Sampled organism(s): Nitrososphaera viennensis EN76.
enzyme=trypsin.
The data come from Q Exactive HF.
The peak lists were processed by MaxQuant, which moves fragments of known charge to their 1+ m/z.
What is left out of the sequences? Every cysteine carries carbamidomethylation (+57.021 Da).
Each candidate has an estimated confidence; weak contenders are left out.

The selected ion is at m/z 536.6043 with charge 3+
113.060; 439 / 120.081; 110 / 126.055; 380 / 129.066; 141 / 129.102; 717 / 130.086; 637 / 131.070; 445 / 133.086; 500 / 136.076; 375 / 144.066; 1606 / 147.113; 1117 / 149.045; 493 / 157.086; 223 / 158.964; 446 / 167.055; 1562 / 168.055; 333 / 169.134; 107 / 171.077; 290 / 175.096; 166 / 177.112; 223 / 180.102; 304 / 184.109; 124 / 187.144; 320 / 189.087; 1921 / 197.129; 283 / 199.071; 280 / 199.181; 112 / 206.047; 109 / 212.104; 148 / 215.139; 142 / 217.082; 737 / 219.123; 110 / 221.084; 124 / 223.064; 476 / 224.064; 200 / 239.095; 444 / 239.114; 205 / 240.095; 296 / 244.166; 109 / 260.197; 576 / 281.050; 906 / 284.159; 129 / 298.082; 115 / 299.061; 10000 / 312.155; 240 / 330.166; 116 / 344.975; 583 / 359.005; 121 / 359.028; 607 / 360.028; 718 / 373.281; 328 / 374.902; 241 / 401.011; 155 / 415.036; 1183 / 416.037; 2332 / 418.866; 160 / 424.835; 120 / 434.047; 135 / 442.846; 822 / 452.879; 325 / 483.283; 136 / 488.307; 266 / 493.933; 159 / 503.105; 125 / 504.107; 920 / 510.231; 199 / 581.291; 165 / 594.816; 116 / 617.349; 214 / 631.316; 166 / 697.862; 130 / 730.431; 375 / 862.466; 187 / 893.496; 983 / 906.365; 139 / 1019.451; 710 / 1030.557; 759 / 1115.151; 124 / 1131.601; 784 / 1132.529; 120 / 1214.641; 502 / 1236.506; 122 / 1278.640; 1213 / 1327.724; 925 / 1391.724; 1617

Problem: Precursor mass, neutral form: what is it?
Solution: The calculation (m/z − 1.00728) × 3 returns 1606.791 Da.

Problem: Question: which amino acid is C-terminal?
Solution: Lysine, symbol K.

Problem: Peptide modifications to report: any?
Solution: Yes, as follows: oxidation on M4.

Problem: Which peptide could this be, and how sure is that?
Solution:
* DTLM[Oxidation]THYLEDILK, probability 99%

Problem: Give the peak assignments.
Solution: 147.113 [y1] | 260.197 [y2] | 373.281 [y3] | 187.144 [y3^2] | 488.307 [y4] | 617.349 [y5] | 730.431 [y6] | 893.496 [y7] | 1030.557 [y8] | 1131.601 [y9] | 1278.640 [y10] | 1391.724 [y11] | 217.082 [b2] | 330.166 [b3] | 129.102 [y1-H2O] | 130.086 [y1-NH3] | 1214.641 [y10-CH4SO] | 631.316 [y10-NH3^2] | 1327.724 [y11-CH4SO] | 199.071 [b2-H2O] | 312.155 [b3-H2O] | 189.087 [a2] | 136.076 [imm Y]

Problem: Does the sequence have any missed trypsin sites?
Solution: No, none.

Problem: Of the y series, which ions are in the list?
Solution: y1, y2, y3, y4, y5, y6, y7, y8, y9, y10 and y11.

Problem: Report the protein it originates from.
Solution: DUF3198 domain-containing protein (NVIE_008690, A0A060HNF2), residues 130 to 142.